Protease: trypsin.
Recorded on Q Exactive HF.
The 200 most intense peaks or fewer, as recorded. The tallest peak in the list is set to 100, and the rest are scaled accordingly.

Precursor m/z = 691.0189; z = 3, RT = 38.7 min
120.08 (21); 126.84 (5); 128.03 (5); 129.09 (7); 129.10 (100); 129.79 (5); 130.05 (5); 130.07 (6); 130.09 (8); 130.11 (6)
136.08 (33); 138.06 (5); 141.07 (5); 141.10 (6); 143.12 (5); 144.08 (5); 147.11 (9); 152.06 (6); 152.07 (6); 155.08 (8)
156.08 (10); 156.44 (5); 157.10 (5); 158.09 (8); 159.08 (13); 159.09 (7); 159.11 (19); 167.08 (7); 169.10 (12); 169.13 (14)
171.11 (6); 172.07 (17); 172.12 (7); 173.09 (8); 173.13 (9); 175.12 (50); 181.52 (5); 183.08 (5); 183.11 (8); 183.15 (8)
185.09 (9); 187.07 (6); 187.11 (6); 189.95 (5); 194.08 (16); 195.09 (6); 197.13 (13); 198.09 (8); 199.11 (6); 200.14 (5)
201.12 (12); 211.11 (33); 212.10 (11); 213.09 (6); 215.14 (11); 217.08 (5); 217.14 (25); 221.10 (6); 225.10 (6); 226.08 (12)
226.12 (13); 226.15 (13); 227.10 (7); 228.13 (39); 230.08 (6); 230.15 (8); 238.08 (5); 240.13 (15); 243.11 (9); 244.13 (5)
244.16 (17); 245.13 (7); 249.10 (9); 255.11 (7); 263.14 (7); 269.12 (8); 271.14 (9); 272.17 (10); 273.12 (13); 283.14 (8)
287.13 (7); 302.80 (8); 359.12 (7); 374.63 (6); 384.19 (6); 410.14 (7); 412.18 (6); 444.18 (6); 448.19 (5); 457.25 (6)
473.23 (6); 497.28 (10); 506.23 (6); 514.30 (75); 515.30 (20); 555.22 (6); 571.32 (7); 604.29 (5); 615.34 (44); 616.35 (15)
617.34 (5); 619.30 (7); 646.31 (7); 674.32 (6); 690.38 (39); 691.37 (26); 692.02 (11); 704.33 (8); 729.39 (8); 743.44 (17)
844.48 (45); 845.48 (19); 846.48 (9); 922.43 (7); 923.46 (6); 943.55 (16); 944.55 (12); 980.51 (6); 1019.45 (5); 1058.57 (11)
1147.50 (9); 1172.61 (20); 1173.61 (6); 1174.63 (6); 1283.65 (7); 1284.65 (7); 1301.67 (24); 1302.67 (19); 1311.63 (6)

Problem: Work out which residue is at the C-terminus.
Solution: Arginine [R].

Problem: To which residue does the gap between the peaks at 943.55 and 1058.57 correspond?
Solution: The gap comes to 115.02. The residue that fits is aspartate (D), residue mass 115.03.

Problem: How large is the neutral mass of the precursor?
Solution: It comes to 2070.035 Da, via (m/z − 1.00728) × 3.

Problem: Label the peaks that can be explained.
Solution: y1 = 175.12, y4 = 514.30, y5 = 615.34, y6 = 743.44, y7 = 844.48, y8 = 943.55, y9 = 1058.57, y10 = 1172.61, y11 = 1301.67, y13²⁺ = 729.39, b2 = 228.13, y1-NH3 = 158.09, y2-NH3 = 287.13, y4-NH3 = 497.28, y11-H2O = 1283.65, y11-NH3 = 1284.65, b2-NH3 = 211.11, a2 = 200.14, int. NGT-H2O = 255.11, int. NGV = 271.14, int. NGT = 273.12, int. END = 359.12, y4 isotope = 515.30, y5 isotope = 616.35, y7 isotope = 845.48, y7 2nd isotope = 846.48, y8 isotope = 944.55, y10 isotope = 1173.61, y11 isotope = 1302.67

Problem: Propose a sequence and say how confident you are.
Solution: VQNGTNGVENDVTKTPLER, probability 99%

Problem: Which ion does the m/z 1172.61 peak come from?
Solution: Peak at m/z 1172.61, assigned y10: the last 10 residues (NDVTKTPLER), charge 1+.

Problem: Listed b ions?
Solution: b2.